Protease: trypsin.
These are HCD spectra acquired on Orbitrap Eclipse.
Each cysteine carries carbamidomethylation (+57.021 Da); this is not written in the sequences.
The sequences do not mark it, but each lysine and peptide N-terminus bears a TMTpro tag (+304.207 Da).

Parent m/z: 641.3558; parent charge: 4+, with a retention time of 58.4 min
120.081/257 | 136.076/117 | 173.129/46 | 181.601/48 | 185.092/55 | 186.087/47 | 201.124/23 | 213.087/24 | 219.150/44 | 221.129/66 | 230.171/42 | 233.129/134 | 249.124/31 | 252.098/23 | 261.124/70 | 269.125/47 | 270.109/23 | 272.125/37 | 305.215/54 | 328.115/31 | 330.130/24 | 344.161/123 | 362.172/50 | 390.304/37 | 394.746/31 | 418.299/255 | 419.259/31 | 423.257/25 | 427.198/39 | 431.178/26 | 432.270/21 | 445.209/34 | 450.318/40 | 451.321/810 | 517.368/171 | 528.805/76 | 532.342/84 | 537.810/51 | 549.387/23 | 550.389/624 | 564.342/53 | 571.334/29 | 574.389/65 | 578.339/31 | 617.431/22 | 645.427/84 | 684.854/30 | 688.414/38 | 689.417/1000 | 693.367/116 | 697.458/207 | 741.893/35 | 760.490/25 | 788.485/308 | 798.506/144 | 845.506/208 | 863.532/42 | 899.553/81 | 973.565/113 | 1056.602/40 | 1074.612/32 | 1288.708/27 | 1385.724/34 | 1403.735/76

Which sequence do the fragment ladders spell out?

The 4+ precursor ion, m/z 641.3558, has neutral mass 2561.394 Da.

Take water plus a proton (19.018) as the start and read the y series from the C-terminus:
y1 451.321: +432.303 = K(+304.21)
y2 550.389: +99.068 = V
y3 697.458: +147.069 = F
y4 798.506: +101.048 = T
y5 899.553: +101.047 = T
Subtracting the last y ion from MH+: 1662.85 = a gap of unknown composition

b series, N-terminal end first, starting from the mass of a proton (1.007):
b1 418.299: +417.292 = L/I with the terminal +304.21
b2 517.368: +99.069 = V
b3 574.389: +57.021 = G
b4 689.417: +115.028 = D
b5 788.485: +99.068 = V
b6 845.506: +57.021 = G
b7 973.565: +128.059 = Q
b8 1074.612: +101.047 = T
b10 1288.708: +214.096 = a gap that could be D + V
b11 1403.735: +115.027 = D

Between the cleavages of b 1403.735 and y 899.553, by the precursor mass: 260.12 = a gap that could be L/I + M(+15.99), or P + Y

From these steps alone: LVGDVGQT[gap 214.096]D[gap 260.12]TTFVK. Read L as L or I.

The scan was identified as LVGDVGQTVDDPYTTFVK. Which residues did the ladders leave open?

VD accounts for the 214.096 gap (calc. 214.095).
PY accounts for the 260.12 gap (calc. 260.116).
Peptide mass: 2561.387 Da (calculated).

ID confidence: high
Fragment assignments: [(451.321, "y1"), (550.389, "y2"), (697.458, "y3"), (798.506, "y4"), (899.553, "y5"), (418.299, "b1"), (517.368, "b2"), (574.389, "b3"), (689.417, "b4"), (788.485, "b5"), (845.506, "b6"), (973.565, "b7"), (1074.612, "b8"), (1288.708, "b10"), (1403.735, "b11"), (571.334, "y7-H2O^2"), (1056.602, "b8-H2O"), (1385.724, "b11-H2O"), (390.304, "a1"), (760.490, "a5"), (173.129, "internal TV-CO"), (185.092, "internal DP-CO"), (186.087, "internal GQ"), (201.124, "internal TV"), (213.087, "internal DP"), (221.129, "internal TF-CO"), (233.129, "internal PY-CO"), (249.124, "internal TF"), (261.124, "internal PY"), (272.125, "internal VGD"), (328.115, "internal DDP"), (330.130, "internal VDD"), (344.161, "internal PYT-H2O"), (362.172, "internal PYT"), (431.178, "internal TVDD"), (120.081, "imm F"), (136.076, "imm Y"), (305.215, "tag ion")]